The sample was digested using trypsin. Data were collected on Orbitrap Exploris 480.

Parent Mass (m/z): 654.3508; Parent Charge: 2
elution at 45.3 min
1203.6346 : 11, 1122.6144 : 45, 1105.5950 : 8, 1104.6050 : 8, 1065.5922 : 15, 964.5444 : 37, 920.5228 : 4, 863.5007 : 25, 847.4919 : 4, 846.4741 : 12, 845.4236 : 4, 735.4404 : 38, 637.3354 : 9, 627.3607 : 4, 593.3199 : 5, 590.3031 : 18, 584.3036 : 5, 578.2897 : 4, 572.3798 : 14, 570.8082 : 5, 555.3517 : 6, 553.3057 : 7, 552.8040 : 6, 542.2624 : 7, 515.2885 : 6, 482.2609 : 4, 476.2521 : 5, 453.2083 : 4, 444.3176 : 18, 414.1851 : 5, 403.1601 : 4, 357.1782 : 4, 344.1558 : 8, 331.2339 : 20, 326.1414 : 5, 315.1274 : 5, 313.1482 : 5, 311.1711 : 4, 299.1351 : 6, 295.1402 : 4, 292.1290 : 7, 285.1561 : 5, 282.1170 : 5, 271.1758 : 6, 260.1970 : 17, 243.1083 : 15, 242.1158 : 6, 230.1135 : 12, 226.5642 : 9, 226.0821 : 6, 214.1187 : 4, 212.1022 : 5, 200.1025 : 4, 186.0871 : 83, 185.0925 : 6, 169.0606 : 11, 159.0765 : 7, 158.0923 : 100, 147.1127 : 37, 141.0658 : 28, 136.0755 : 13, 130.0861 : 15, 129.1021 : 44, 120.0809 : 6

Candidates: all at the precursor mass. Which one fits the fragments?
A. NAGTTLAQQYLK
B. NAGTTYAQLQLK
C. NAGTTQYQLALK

Option: C; peptide: NAGTTQYQLALK. Count of matched b and y ions: 9 for A, 9 for B and 13 for C.

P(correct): 99%
Peak annotations:
129.1021 y1-H2O
130.0861 y1-NH3
136.0755 Imm-Y
141.0658 int. GT-H2O
147.1127 y1
158.0923 a2
159.0765 int. GT
169.0606 b2-NH3
186.0871 b2
212.1022 int. TQ-H2O
226.0821 b3-NH3
230.1135 int. TQ
243.1083 b3
260.1970 y2
292.1290 int. QY
331.2339 y3
344.1558 b4
444.3176 y4
476.2521 int. YQLA
552.8040 y10-H2O++
553.3057 y10-H2O++ 13C
555.3517 y5-NH3
572.3798 y5
735.4404 y6
846.4741 y7-NH3
863.5007 y7
964.5444 y8
1065.5922 y9
1104.6050 y10-H2O
1105.5950 y10-NH3
1122.6144 y10